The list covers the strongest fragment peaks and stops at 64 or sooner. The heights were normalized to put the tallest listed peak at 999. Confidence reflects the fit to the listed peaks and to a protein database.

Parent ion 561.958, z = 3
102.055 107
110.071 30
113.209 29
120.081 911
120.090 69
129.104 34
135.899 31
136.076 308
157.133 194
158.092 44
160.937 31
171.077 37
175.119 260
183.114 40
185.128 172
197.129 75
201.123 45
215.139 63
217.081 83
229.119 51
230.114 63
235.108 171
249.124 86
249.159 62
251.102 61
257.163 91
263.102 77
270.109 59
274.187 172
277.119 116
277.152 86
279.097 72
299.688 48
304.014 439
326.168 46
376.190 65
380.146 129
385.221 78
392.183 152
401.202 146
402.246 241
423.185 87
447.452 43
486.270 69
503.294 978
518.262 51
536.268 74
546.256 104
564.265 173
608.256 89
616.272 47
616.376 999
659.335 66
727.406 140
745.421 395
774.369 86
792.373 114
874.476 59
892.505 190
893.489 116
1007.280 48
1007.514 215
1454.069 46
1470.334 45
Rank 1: LATDYLDFELTQVR [99%]
Modifications: none; From protein: cysteine desulfurase (nifS, A0AAI8QG93); Protein positions: 255-268; Protein's organism: Helicobacter cinaedi; Measured neutral mass: 1682.852 Da; Order not fixed by the main ion series: L1-A2, T3-D4
Annotated peaks:
  616.376 y5
  503.294 y4
  120.081 immonium F
  745.421 y6
  136.076 immonium Y
  175.119 y1
  402.246 y3
  1007.514 y8
  157.133 a2
  564.265 b5
  185.128 b2
  274.187 y2
  235.108 internal DF-CO
  392.183 internal DYL
  401.202 b4
  727.406 y6-H2O
  380.146 internal TDY
  277.119 internal FE
  792.373 b7
  102.055 immonium E
  546.256 b5-H2O
  257.163 y2-NH3
  277.152 internal YL
  249.124 internal FE-CO
  774.369 b7-H2O
  217.081 internal TD
  385.221 y3-NH3
  263.102 internal DF
  197.129 internal LT-H2O
  536.268 a5
  279.097 internal DY
  486.270 y4-NH3
  659.335 b6-H2O
  215.139 internal LT
  230.114 internal TQ
  249.159 internal YL-CO
  251.102 internal DY-CO
  874.476 y7-H2O
  229.119 internal LD
  299.688 y5-H2O^2
  201.123 internal LD-CO
  158.092 y1-NH3

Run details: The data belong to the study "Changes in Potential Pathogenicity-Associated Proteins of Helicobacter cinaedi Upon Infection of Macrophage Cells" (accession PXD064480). The sample material stems from Helicobacter cinaedi CCUG 18818 = ATCC BAA-847. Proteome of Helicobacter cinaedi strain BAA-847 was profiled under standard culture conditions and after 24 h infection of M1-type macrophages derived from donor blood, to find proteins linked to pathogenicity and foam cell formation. Digest: trypsin. These spectra were measured on Q Exactive HF.